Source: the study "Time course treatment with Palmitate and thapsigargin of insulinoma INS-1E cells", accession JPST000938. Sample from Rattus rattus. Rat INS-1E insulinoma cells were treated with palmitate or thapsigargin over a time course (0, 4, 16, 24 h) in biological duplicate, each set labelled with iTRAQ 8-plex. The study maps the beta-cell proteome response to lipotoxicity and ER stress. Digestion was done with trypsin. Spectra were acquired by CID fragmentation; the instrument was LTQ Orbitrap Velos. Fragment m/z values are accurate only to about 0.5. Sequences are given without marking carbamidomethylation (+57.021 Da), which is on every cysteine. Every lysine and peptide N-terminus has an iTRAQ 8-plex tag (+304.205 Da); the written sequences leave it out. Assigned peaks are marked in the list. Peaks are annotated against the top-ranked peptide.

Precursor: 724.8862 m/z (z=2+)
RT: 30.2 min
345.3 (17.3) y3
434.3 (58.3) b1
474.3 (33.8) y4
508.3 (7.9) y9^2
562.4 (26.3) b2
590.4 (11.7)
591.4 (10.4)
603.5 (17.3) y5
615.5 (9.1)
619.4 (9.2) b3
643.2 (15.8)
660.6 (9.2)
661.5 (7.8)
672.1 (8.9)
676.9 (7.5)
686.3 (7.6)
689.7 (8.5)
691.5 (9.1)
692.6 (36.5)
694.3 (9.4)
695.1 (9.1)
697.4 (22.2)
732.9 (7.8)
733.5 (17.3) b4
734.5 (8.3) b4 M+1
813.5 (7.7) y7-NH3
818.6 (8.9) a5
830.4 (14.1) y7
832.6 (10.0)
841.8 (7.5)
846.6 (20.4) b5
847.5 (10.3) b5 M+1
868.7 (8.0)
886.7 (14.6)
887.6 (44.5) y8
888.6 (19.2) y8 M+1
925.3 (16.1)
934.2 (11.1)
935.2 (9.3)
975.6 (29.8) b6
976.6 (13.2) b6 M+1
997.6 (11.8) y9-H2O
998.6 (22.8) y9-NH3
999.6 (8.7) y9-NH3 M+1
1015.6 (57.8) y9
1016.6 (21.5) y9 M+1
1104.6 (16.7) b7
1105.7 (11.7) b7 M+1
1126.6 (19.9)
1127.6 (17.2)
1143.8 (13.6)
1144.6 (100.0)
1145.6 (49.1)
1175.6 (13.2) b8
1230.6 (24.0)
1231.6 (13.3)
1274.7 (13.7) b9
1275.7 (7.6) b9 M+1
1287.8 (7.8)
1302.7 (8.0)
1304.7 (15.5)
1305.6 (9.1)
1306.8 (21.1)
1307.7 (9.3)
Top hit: EQGNIEEAVR
Assignment confidence: very high
Elemental formula: C53[13C]7H101N18[15N]O22; Intensity explained: 49%; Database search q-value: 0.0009; From protein: UDP-N-acetylglucosamine--peptide N-acetylglucosaminyltransferase 110 kDa subunit (Ogt, P56558); Position in protein: 329-338